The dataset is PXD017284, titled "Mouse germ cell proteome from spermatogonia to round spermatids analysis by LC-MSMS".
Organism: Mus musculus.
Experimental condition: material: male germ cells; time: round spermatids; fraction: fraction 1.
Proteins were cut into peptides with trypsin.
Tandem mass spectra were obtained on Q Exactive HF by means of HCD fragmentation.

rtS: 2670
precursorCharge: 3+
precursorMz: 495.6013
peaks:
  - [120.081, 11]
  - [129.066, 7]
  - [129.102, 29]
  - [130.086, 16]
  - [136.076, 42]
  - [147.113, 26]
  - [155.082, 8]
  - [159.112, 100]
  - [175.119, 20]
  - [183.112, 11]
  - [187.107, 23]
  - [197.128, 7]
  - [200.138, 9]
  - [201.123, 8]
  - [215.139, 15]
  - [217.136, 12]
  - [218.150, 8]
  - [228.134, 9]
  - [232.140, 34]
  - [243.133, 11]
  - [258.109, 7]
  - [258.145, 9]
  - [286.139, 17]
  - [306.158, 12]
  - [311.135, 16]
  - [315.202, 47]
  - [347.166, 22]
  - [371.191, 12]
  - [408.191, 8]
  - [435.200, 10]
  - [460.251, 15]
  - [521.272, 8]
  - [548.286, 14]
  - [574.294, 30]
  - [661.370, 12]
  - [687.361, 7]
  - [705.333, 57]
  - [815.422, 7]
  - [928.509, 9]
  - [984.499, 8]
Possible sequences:
  SVLEQLQEKDPAK - 99%
Modifications: none | Elemental formula: C64H109N17O23 | Backbone bonds with an ion: 7 of 12 | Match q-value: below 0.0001 | Species: Mus musculus | Measured neutral mass: 1483.782 Da
Peak annotations: 159.112 = a2, 315.202 = y3, 129.102 = y1-H2O, 147.113 = y1, 187.107 = b2, 130.086 = y1-NH3, 371.191 = internal LEQ, 928.509 = y8, 200.138 = y2-H2O, 218.150 = y2, 201.123 = y2-NH3, 815.422 = y7, 687.361 = y6